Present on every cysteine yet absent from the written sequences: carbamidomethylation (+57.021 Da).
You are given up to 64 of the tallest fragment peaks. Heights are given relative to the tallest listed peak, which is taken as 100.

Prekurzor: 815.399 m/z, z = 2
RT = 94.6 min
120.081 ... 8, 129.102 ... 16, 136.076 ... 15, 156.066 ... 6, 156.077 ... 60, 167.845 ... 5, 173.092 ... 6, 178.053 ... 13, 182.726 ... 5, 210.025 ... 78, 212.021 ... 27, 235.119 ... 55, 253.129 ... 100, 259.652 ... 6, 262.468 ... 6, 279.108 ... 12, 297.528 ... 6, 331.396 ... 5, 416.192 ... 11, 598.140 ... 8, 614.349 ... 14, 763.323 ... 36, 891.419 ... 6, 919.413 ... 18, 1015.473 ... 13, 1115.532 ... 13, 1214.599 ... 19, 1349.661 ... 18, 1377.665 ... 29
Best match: RTMMGAN[Deamidated]GVPVVYPH
Confidence: fairly high, 85%
Other possibilities: something unlisted (very low, 15%)
Modified residues: deamidation on N7 | Formula: C71H112N20O20S2 | Intensity explained: 62% | Cleavages seen: 6 of 14 | Protein match: Phosphatidylethanolamine-binding protein (LtaPh_3218800, A0A640KQW7) | Location: 551-565 | Protein's organism: Leishmania tarentolae | Precursor neutral mass: 1628.783 Da | Order taken from the database: R1-N7, G8-V9, P10-V11
Fragment assignments: 253.129 = y2, 156.077 = y1, 235.119 = y2-H2O, 763.323 = b7, 1377.665 = b13, 1214.599 = b12, 1349.661 = a13, 919.413 = b9, 136.076 = immonium Y, 1115.532 = b11, 416.192 = y3, 891.419 = a9

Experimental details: Species in the dataset: Leishmania tarentolae and Trypanosoma cruzi cruzi. Proteins were digested with trypsin. Acquisition: HCD on Q Exactive.